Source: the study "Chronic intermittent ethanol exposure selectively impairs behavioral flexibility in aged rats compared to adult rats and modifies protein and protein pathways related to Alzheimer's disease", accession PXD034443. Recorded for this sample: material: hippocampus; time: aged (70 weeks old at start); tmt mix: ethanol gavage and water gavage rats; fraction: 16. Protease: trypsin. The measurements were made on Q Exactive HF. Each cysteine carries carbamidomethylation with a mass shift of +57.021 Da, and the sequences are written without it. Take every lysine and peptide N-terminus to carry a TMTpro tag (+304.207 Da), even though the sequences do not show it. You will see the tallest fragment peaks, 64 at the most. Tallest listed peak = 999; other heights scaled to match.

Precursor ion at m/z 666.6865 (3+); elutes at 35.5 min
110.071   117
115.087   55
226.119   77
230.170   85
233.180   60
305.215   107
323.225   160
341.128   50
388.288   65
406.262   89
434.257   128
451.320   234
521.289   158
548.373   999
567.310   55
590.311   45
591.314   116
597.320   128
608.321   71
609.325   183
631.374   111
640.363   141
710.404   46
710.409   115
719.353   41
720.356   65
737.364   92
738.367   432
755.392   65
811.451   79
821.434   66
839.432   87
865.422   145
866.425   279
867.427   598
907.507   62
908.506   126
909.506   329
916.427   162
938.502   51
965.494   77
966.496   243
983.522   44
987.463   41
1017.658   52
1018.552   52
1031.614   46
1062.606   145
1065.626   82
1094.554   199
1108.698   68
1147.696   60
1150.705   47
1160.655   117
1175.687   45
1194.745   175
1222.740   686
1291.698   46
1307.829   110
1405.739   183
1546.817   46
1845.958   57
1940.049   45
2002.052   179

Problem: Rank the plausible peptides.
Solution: {"ESSEQVQPTCPK": "99%"}

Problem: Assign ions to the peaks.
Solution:
- y1, 451.320
- y2, 548.373
- b1, 434.257
- b2, 521.289
- b3, 608.321
- b4, 737.364
- b5, 865.422
- b3-H2O, 590.311
- b4-H2O, 719.353
- a1, 406.262
- tag ion, 305.215

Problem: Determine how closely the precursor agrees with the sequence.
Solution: Computed m/z 666.6868, giving -0.4 ppm error.